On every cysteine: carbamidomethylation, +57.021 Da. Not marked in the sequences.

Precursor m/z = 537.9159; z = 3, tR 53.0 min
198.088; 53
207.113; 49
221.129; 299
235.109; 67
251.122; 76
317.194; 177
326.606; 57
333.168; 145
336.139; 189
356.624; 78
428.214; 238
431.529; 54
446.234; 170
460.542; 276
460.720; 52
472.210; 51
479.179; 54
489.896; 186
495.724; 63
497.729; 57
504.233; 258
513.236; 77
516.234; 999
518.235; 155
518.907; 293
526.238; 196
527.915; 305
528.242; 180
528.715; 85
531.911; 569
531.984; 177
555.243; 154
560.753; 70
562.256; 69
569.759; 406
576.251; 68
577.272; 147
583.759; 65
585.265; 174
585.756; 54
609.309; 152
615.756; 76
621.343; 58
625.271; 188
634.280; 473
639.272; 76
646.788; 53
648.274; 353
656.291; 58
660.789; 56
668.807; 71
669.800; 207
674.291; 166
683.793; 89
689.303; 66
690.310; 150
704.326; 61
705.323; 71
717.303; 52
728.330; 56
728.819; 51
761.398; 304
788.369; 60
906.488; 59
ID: unidentified
Neutral mass: 1610.726 Da

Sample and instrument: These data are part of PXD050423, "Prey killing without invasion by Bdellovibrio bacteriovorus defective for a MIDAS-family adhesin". Urea denaturation, TCEP reduction, chloroacetamide alkylation, LysC and trypsin digestion, C18 stage-tip desalting; nanoLC (C18, 120 min gradient) on Q Exactive, DDA, HCD. Experimental condition: organism: Escherichia coli prey with Bdellovibrio bacteriovorus predator; strain: B. bacteriovorus HD100 Δbd0875 on E. coli S17-1; material: empty bdelloplasts enriched by Percoll gradient; genotype: predator deletion of bd0875 (MIDAS adhesin). Peptides were produced with trypsin as the protease. Instrument = Q Exactive; fragmentation = HCD.